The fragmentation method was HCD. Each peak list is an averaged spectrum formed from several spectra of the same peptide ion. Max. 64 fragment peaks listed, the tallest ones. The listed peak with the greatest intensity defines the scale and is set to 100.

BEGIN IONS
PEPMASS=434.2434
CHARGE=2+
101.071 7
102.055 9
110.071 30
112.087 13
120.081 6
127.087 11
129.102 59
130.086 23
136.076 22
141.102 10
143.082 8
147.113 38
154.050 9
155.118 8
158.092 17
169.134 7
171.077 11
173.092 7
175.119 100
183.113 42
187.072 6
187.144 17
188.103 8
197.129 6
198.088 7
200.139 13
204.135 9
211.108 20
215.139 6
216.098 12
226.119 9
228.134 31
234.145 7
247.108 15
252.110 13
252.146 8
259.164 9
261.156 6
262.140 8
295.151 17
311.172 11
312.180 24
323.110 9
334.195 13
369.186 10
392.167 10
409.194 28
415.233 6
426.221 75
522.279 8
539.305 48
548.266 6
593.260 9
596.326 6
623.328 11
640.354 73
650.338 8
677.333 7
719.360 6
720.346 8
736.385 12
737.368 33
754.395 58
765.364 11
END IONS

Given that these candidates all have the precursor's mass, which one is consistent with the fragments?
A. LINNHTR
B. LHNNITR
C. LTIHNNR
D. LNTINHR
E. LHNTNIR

The answer is D, LNTINHR.

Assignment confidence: 0.99
Peak labels:
175.12 → y1
426.22 → y3
640.35 → y5
754.40 → y6
539.31 → y4
737.37 → y6-NH3
228.13 → b2
110.07 → Imm-H
409.19 → y3-NH3
312.18 → y2
211.11 → b2-NH3
158.09 → y1-NH3
187.14 → int. TI-CO
295.15 → y2-NH3
200.14 → a2
252.11 → int. NH
112.09 → Imm-R-NH3
736.39 → y6-H2O
216.10 → int. NT
623.33 → y5-NH3
311.17 → b3-H2O
369.19 → y6-NH3²⁺
188.10 → int. NT-CO
522.28 → y4-NH3
198.09 → int. NT-H2O
215.14 → int. TI
197.13 → int. TI-H2O